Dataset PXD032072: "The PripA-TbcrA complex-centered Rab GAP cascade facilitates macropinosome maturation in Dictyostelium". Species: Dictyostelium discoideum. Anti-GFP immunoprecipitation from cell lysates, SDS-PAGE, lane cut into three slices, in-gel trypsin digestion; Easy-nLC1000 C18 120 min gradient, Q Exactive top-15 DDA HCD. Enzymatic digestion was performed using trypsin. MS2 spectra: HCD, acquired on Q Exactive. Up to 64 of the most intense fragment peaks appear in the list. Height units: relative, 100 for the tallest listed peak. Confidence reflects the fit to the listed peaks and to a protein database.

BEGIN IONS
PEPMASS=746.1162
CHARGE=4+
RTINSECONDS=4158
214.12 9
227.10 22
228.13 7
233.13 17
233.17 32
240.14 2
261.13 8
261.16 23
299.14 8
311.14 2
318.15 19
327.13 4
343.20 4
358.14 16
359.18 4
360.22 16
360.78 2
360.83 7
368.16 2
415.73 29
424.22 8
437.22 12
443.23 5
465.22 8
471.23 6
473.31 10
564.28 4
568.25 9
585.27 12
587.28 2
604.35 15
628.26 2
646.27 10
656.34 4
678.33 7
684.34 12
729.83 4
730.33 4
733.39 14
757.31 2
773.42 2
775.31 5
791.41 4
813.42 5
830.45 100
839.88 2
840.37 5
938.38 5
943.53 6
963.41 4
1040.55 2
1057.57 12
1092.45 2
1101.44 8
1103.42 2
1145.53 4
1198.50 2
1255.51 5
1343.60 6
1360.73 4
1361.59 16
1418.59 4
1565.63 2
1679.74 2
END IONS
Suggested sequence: LFYYEKEGDSEPYGFVNLPEMINVK, 0.99
Monoisotopic mass: 2980.4205 Da
Bonds covered: 15 of 24
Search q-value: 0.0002
Measured neutral mass: 2980.436 Da
Marked peaks: 360.22 (y3), 473.31 (y4), 604.35 (y5), 733.39 (y6), 830.45 (y7), 415.73 (y7²⁺), 943.53 (y8), 1057.57 (y9), 1360.73 (y12), 261.16 (b2), 424.22 (b3), 587.28 (b4), 1145.53 (b9), 1361.59 (b11), 729.83 (b12²⁺), 839.88 (b14²⁺), 343.20 (y3-NH3), 813.42 (y7-NH3), 1040.55 (y9-NH3), 1343.60 (b11-H2O), 233.17 (a2), 214.12 (VN internal), 227.10 (EP internal), 228.13 (NL internal), 233.13 (PY-CO internal), 261.13 (PY internal), 299.14 (YY-CO internal), 311.14 (FY internal), 318.15 (PYG internal), 327.13 (YY internal), 358.14 (PEM internal), 359.18 (MIN internal), 368.16 (YGF internal), 465.22 (PYGF internal), 471.23 (LPEM internal), 564.28 (PYGFV internal), 585.27 (PEMIN internal), 678.33 (PYGFVN internal), 684.34 (PEMINV internal), 730.33 (b12²⁺ iso1)